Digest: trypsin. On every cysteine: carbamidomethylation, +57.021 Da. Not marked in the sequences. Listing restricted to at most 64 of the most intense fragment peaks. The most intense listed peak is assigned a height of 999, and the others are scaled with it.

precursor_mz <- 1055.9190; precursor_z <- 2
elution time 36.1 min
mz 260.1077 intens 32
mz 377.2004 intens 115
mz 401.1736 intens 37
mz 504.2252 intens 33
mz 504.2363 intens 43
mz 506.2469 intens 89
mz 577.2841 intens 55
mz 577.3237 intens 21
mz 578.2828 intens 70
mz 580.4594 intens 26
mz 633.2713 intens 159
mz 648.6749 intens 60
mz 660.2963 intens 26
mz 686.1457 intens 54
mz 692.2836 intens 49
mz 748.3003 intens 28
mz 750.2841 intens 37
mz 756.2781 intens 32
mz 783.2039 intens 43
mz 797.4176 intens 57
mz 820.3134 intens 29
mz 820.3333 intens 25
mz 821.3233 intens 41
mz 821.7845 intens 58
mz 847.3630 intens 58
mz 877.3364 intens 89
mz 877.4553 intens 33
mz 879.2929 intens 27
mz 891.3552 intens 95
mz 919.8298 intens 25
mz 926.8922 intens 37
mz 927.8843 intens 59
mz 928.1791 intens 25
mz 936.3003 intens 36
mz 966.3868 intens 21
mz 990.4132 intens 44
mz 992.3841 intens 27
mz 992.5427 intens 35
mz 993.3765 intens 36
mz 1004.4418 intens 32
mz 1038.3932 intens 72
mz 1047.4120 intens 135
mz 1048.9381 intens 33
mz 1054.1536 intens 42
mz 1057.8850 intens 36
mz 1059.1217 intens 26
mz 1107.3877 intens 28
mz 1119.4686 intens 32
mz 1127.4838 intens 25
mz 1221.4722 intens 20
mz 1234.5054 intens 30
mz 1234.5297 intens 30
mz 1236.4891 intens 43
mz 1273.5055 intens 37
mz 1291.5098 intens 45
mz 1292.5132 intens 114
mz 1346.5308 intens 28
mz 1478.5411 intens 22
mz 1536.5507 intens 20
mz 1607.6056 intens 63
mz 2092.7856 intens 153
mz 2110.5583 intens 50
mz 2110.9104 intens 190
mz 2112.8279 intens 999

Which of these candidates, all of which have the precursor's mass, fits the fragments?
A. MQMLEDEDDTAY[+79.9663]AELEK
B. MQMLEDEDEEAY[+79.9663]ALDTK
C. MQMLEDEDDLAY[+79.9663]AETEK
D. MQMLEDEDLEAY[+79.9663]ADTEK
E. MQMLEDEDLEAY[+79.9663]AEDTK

MQMLEDEDDLAY[+79.9663]AETEK, labeled C.

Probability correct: 99%
Assignments:
b2 260.1077
y3 377.2004
b4 504.2363
y4 506.2469
y5 577.2841
b5 633.2713
b6 748.3003
y6 820.3134
b7 877.3364
y7 891.3552
y16(2+) 990.4132
b8 992.3841
y8 1004.4418
precursor-17(2+) 1047.4120
b9 1107.3877
y9 1119.4686
y10 1234.5054
b11-18 1273.5055
b11 1291.5098
y12 1478.5411
y13 1607.6056